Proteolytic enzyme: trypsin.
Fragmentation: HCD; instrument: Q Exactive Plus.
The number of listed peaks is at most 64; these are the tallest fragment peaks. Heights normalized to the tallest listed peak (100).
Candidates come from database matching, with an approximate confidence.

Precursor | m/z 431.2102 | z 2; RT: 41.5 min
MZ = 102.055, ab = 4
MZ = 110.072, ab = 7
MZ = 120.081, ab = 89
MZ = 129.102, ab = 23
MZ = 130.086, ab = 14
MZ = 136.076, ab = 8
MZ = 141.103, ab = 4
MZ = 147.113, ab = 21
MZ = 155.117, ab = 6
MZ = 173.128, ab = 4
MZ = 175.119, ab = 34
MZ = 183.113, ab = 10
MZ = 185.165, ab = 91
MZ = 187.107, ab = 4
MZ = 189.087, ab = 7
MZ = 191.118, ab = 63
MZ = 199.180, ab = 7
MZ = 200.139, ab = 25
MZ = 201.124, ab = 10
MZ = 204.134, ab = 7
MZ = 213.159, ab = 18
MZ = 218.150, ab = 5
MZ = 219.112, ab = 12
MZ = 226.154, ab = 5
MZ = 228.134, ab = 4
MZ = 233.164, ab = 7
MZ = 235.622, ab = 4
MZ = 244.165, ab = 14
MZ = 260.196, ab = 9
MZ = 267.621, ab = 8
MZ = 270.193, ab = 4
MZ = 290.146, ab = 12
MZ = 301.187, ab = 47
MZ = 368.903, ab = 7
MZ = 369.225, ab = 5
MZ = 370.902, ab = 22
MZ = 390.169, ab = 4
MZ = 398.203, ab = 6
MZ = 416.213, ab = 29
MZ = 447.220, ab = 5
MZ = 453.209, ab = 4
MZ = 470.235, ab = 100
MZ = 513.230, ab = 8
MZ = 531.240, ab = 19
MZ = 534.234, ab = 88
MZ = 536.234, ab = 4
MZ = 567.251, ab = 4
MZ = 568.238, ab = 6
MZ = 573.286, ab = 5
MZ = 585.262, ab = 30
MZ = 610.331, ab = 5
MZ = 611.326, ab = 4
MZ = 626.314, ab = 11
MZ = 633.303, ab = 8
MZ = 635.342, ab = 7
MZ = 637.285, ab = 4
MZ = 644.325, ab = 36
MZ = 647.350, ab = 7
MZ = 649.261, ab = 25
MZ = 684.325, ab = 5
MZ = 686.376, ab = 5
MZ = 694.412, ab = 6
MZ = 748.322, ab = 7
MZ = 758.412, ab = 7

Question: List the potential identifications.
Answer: LVDPM[+15.9949]DR - confident

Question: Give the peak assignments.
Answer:
y1+	175.12
a2+	185.17
b2+	213.16
y4-CH4SO++	235.62
y4++	267.62
y2+	290.15
y4-CH4SO+	470.24
y4+	534.23
y5-CH4SO+	585.26
y5+	649.26
y6+	748.32

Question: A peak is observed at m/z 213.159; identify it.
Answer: Ion: b2+. m/z: 213.159. Corresponds to the first 2 residues (LV), charge 1+.